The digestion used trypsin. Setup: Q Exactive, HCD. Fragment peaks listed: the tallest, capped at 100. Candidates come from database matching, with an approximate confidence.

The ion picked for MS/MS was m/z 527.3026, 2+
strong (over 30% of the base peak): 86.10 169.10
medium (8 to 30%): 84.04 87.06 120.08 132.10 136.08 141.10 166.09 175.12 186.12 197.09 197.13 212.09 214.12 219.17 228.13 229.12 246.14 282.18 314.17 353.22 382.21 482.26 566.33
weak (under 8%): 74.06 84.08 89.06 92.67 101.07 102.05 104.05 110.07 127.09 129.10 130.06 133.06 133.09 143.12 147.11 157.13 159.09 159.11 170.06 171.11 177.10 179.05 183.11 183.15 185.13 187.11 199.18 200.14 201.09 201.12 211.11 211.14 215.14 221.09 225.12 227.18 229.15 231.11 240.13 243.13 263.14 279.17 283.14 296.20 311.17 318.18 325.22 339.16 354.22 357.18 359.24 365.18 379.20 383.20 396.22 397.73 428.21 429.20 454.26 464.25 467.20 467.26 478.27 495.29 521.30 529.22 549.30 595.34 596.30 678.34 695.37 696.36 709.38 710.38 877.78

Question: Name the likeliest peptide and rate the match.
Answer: VNPALAELNL - 0.99

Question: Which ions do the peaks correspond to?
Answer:
imm. E-H2O 84.04
imm. L/I 86.10
imm. N 87.06
imm. E 102.05
y1 132.10
a2 186.12
b2-NH3 197.09
b2 214.12
y2-H2O 228.13
y2-NH3 229.12
y2 246.14
internal PAL 282.18
internal NPA 283.14
b3 311.17
internal LAE 314.17
internal ELN-H2O 339.16
internal PALA 353.22
a4 354.22
internal ELN 357.18
b4-NH3 365.18
b4 382.21
internal NPAL 396.22
internal AELN 428.21
b5-NH3 478.27
internal PALAE 482.26
b5 495.29
b6-NH3 549.30
b6 566.33
internal PALAEL 595.34
b7-NH3 678.34
b7 695.37

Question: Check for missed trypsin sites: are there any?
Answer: No missed sites.

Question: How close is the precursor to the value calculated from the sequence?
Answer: Taking 527.3006 as the calculated m/z, the error equals +3.8 ppm.

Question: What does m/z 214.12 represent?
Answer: m/z 214.12 is assigned as b2, that is, the first 2 residues (VN), charge 1+.

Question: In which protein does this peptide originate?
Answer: Ribonuclease inhibitor (RNH1, P13489), residues 54 to 63.